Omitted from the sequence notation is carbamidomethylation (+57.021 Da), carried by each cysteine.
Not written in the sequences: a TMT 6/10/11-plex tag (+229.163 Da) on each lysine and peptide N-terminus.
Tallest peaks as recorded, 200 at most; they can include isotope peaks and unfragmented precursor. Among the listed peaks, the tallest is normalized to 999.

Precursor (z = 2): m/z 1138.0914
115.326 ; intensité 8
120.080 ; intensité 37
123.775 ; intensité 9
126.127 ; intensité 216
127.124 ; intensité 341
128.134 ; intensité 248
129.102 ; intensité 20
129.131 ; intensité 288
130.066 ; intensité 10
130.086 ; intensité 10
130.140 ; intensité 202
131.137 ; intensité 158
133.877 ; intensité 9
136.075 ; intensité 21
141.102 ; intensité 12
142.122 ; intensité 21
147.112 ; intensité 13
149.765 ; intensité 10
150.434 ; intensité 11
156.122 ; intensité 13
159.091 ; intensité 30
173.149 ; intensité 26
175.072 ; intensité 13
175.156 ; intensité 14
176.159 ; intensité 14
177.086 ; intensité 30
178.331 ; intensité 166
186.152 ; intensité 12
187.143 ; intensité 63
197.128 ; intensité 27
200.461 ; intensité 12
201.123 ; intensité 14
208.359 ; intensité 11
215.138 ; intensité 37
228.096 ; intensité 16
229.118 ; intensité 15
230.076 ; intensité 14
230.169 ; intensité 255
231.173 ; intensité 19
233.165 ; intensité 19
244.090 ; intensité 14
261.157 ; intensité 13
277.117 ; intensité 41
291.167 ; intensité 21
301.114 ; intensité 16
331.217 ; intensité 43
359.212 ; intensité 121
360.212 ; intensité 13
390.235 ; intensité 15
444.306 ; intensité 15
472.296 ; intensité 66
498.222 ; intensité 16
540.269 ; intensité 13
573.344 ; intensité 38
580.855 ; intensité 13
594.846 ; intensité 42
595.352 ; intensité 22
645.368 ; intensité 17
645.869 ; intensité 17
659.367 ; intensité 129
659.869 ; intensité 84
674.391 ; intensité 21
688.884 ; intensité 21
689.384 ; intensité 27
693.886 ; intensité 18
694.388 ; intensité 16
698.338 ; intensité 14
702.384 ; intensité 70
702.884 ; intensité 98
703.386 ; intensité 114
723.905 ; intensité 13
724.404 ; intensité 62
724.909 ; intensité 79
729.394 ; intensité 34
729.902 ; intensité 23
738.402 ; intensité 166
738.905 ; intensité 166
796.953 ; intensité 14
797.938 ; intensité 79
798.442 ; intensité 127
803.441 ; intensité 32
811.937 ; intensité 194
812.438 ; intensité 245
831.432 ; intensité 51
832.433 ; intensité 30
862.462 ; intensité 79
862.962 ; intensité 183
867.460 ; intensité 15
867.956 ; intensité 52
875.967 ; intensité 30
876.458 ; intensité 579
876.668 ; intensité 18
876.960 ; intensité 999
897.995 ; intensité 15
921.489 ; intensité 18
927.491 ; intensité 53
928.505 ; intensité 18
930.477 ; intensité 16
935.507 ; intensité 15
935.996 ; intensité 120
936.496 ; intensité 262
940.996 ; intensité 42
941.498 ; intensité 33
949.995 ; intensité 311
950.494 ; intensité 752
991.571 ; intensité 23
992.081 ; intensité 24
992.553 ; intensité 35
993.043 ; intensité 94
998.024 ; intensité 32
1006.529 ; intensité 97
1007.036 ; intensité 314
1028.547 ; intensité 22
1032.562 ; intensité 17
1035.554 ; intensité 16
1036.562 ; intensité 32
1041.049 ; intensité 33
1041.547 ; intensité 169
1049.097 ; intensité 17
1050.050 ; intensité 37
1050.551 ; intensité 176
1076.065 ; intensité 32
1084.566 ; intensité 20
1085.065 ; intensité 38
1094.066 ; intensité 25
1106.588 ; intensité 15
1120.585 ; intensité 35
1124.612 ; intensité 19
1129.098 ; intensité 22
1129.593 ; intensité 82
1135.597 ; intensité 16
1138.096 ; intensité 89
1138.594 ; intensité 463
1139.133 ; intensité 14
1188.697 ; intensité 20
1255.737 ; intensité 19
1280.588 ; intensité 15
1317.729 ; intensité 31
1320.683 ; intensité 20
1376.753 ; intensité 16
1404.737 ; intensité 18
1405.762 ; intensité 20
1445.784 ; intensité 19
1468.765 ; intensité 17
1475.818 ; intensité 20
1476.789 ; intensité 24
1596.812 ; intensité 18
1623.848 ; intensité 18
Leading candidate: ELTEEKESAFEFLSSA
Estimated probability: 0.99
Mods: only the fixed ones
Molecular formula: C96[13C]8H161N19[15N]2O35
Calculated mass: 2274.1673 Da
Precursor mass error: +0.4 ppm
Intensity explained: 52%
Bond coverage: 14 of 15
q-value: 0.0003
Protein: Malate dehydrogenase, cytoplasmic (MDH1, P40925)
Taxon: Homo sapiens
Ion assignments: y2 (177.086), b1 (359.212), b2 (472.296), b3 (573.344), b4 (702.384), b5 (831.432), b6 (1188.697), b7 (1317.729), b8++ (702.884), b9++ (738.402), b10++ (811.937), b11++ (876.458), b12++ (949.995), b13++ (1006.529), b14++ (1050.050), b9-H2O++ (729.394), b11-H2O++ (867.460), b13-NH3++ (998.024), b14-H2O++ (1041.049), b15-H2O++ (1084.566), a1 (331.217), a2 (444.306), a4 (674.391), precursor++ (1138.096), internal-EKES (703.386), imm F (120.080), tag ion (230.169), reporter ion (126.127), reporter ion (127.124), reporter ion (128.134), reporter ion (129.131), reporter ion (130.140), reporter ion (131.137), tag ion isotope (231.173), b1 isotope (360.212), b9-H2O++ isotope (729.902), b9++ isotope (738.905), b10++ isotope (812.438), b5 isotope (832.433), b11++ isotope (876.960), b15-H2O++ isotope (1085.065)

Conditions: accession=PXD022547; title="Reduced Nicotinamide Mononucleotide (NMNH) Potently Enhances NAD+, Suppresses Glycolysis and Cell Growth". Species sampled: Homo sapiens. Conditions of this sample: material: cultured cells. Enzyme: trypsin. MS2 spectra: HCD, acquired on Orbitrap Fusion Lumos.